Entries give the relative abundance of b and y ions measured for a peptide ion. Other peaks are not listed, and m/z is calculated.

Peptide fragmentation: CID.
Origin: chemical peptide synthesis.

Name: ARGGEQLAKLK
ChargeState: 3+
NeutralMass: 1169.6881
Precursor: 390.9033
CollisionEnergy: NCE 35
#Ion m/z|Abund|label
114.576|1|b2++
130.602|6|y2++
143.087|1|b3++
147.113|6|y1
171.598|1|b4++
194.650|1|y3++
228.146|5|b2
230.168|7|y4++
260.197|12|y2
285.167|1|b3
286.710|17|y5++
300.148|1|b6++
342.188|67|b4
350.739|11|y6++
356.690|15|b7++
388.292|1|y3
392.209|1|b8++
415.261|1|y7++
456.257|2|b9++
459.329|100|y4
471.231|47|b5
472.282|14|y9++
512.799|19|b10++
550.333|1|y10++
572.413|46|y5
599.290|54|b6
700.472|1|y6
712.374|5|b7
783.411|5|b8
829.514|1|y7
886.536|1|y8
911.506|2|b9
943.557|1|y9

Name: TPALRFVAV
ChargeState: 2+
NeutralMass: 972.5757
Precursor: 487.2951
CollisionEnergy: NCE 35
#Ion m/z|Abund|label
189.123|28|y2
199.108|15|b2
270.145|12|b3
270.169|12|b5++
288.192|2|y3
296.184|1|y5++
343.703|5|b6++
383.229|7|b4
388.245|10|y7++
393.237|36|b7++
428.756|72|b8++
435.260|3|y4
436.771|100|y8++
539.330|10|b5
591.361|22|y5
686.398|8|b6
704.445|21|y6
775.482|44|y7
785.467|65|b7
856.504|19|b8
872.535|3|y8

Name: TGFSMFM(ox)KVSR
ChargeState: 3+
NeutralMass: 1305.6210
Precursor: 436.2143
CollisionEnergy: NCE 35
#Ion m/z|Abund|label
159.076|7|b2
175.119|1|y1
181.113|1|y3++
245.161|1|y4++
262.151|1|y2
306.145|4|b3
318.679|1|y5++
361.219|1|y3
392.213|3|y6++
393.177|2|b4
457.733|6|y7++
489.314|1|y4
501.249|37|y8++
523.246|1|b9++
524.217|1|b5
566.762|1|b10++
574.783|100|y9++
603.294|33|y10++
636.350|1|y5
671.286|1|b6
783.418|1|y6
818.321|1|b7
914.459|1|y7
946.416|1|b8
1045.484|1|b9

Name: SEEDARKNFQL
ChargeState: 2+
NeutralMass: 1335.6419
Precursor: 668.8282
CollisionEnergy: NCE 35
#Ion m/z|Abund|label
217.082|29|b2
260.160|14|y2
346.124|19|b3
407.229|14|y3
438.756|61|y7++
461.151|15|b4
465.717|3|b8++
496.270|30|y8++
521.272|14|y4
532.189|8|b5
539.252|23|b9++
560.791|100|y9++
603.281|82|b10++
625.312|22|y10++
649.367|32|y5
688.290|41|b6
805.468|14|y6
816.385|33|b7
876.505|34|y7
930.428|18|b8
991.532|15|y8
1077.496|51|b9
1120.575|15|y9

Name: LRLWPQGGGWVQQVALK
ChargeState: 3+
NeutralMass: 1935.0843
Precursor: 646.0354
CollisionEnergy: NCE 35
#Ion m/z|Abund|label
260.197|7|y2
270.192|2|b2
285.182|1|b4++
331.234|12|y3
333.708|4|b5++
343.713|4|y6++
383.277|3|b3
393.248|13|y7++
397.737|6|b6++
426.248|4|b7++
430.302|11|y4
454.759|7|b8++
483.269|13|b9++
486.287|14|y8++
514.798|15|y9++
543.309|11|y10++
558.361|23|y5
569.356|35|b4
571.819|21|y11++
576.309|67|b10++
625.843|100|b11++
635.849|12|y12++
666.409|7|b5
684.375|54|y13++
686.420|55|y6
689.873|35|b12++
753.902|19|b13++
777.415|10|y14++
785.488|50|y7
794.467|24|b6
803.436|43|b14++
838.955|32|b15++
851.489|6|b7
895.497|62|b16++
908.510|7|b8
965.532|5|b9
971.567|6|y8
1028.589|6|y9
1085.610|2|y10
1142.632|6|y11
1151.611|6|b10
1250.679|2|b11
1270.690|1|y12
1378.738|1|b12

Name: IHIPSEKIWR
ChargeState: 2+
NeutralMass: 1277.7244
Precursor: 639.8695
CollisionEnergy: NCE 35
#Ion m/z|Abund|label
251.150|31|b2
339.184|1|b6++
361.198|1|y2
364.234|43|b3
366.214|1|y5++
403.232|1|b7++
409.730|1|y6++
458.256|2|y7++
459.774|1|b8++
461.287|1|b4
474.282|1|y3
514.798|10|y8++
548.319|1|b5
583.327|9|y9++
602.377|5|y4
677.362|1|b6
731.420|1|y5
805.457|1|b7
818.452|3|y6
915.505|100|y7
918.541|1|b8
1028.589|26|y8
1104.620|1|b9
1165.648|1|y9

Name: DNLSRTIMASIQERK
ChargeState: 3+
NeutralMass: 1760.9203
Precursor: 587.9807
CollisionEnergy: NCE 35
#Ion m/z|Abund|label
230.077|10|b2
303.214|19|y2
337.203|6|y5++
343.161|14|b3
344.175|7|b6++
380.719|16|y6++
416.238|11|y7++
430.193|6|b4
432.257|21|y3
466.237|6|b8++
481.758|14|y8++
501.755|4|b9++
538.300|10|y9++
545.271|13|b10++
560.315|100|y4
586.294|1|b5
666.874|14|y11++
673.399|24|y5
687.342|10|b6
710.390|36|y12++
730.364|6|b13++
760.431|45|y6
766.932|33|y13++
800.426|26|b7
823.954|1|y14++
831.468|29|y7
931.467|15|b8
962.509|14|y8
1002.504|11|b9
1075.593|1|y9
1089.536|7|b10
1202.620|3|b11
1332.742|1|y11

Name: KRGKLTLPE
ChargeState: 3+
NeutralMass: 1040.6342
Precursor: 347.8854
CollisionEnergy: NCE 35
#Ion m/z|Abund|label
143.105|1|b2++
148.060|7|y1
245.113|34|y2
285.203|1|b2
292.206|1|b5++
342.225|1|b3
342.729|1|b6++
350.716|1|y6++
358.197|1|y3
379.226|1|y7++
399.271|100|b7++
447.798|37|b8++
457.277|4|y8++
459.245|1|y4
470.320|1|b4
572.329|1|y5
583.404|1|b5
684.452|1|b6
700.424|1|y6
797.536|1|b7

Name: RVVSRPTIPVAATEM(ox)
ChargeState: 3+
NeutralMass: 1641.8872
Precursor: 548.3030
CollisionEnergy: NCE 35
#Ion m/z|Abund|label
166.053|10|y1
178.126|1|b3++
256.177|1|b2
295.096|4|y2
348.219|1|b6++
355.245|2|b3
396.144|14|y3
398.743|1|b7++
442.277|2|b4
455.285|10|b8++
467.181|6|y4
538.218|5|y5
553.346|24|b10++
588.864|25|b11++
598.378|1|b5
601.316|14|y11++
624.383|53|b12++
637.286|1|y6
644.832|1|y12++
674.907|26|b13++
694.366|2|y13++
695.431|1|b6
734.339|3|y7
739.428|100|b14++
796.479|4|b7
847.423|1|y8
909.563|1|b8
948.471|1|y9
1176.721|1|b11

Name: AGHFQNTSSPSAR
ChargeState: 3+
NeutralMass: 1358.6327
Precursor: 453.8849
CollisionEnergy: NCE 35
#Ion m/z|Abund|label
129.066|1|b2
167.098|1|y3++
175.119|2|y1
207.100|1|b4++
215.624|31|y4++
246.156|3|y2
259.140|16|y5++
266.125|2|b3
271.130|1|b5++
302.656|2|y6++
328.151|4|b6++
333.188|8|y3
353.180|3|y7++
378.675|39|b7++
410.201|5|y8++
413.193|67|b4
422.191|45|b8++
430.241|100|y4
465.707|16|b9++
474.231|1|y9++
514.233|1|b10++
517.273|73|y5
541.252|4|b5
547.765|1|y10++
557.749|4|b11++
593.268|1|b12++
604.305|51|y6
616.294|1|y11++
644.805|1|y12++
655.295|4|b6
705.353|2|y7
756.342|5|b7
819.396|1|y8
843.374|6|b8
930.406|6|b9

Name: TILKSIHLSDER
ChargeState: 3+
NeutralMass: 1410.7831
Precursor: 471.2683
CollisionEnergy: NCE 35
#Ion m/z|Abund|label
175.119|3|y1
210.098|1|y3++
215.139|10|b2
272.179|1|b5++
304.162|49|y2
310.156|1|y5++
328.223|2|b3
378.685|4|y6++
397.250|15|b7++
419.188|2|y3
435.227|1|y7++
453.792|9|b8++
456.318|5|b4
478.743|2|y8++
497.308|1|b9++
506.221|12|y4
542.791|11|y9++
554.822|65|b10++
599.333|100|y10++
619.305|16|y5
619.343|16|b11++
655.875|1|y11++
656.434|2|b6
756.363|2|y6
793.493|3|b7
869.448|1|y7
956.480|2|y8

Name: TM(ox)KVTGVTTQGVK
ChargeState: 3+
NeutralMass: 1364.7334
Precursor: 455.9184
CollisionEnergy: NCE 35
#Ion m/z|Abund|label
147.113|4|y1
152.105|1|y3++
189.096|1|b3++
216.134|1|y4++
238.631|1|b4++
246.181|2|y2
249.090|4|b2
266.658|5|y5++
289.154|4|b5++
303.203|8|y3
317.182|32|y6++
317.665|32|b6++
367.199|30|b7++
377.185|5|b3
395.227|5|y8++
417.723|11|b8++
431.261|15|y4
445.751|6|y9++
468.247|2|b9++
476.254|5|b4
495.285|1|y10++
532.276|43|b10++
532.309|43|y5
559.332|30|y11++
560.787|7|b11++
577.301|7|b5
610.321|4|b12++
632.850|11|y12++
633.357|100|y6
634.323|40|b6
732.425|3|y7
733.391|21|b7
789.446|6|y8
834.439|1|b8
890.494|1|y9
935.487|1|b9
989.563|1|y10
1120.567|1|b11

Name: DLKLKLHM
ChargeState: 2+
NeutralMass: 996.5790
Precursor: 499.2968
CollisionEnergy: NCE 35
#Ion m/z|Abund|label
150.058|1|y1
229.118|2|b2
287.117|8|y2
299.700|1|b5++
321.194|1|y5++
356.242|1|b6++
357.213|3|b3
385.241|33|y6++
400.201|8|y3
424.771|54|b7++
441.783|100|y7++
470.297|11|b4
528.296|13|y4
598.392|3|b5
641.380|40|y5
711.476|5|b6
769.475|11|y6
848.535|5|b7
882.559|1|y7

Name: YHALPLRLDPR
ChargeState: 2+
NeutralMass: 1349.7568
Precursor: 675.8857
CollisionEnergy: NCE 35
#Ion m/z|Abund|label
272.172|55|y2
301.130|1|b2
348.197|1|b6++
372.167|1|b3
385.238|1|y6++
387.199|1|y3
426.248|1|b7++
485.251|1|b4
490.306|1|y8++
500.283|1|y4
525.825|1|y9++
540.303|1|b9++
582.303|1|b5
588.830|1|b10++
594.354|1|y10++
656.384|1|y5
695.388|1|b6
769.468|1|y6
851.489|1|b7
866.521|1|y7
964.573|1|b8
979.605|1|y8
1050.642|1|y9
1079.600|100|b9
1176.652|1|b10
1187.701|1|y10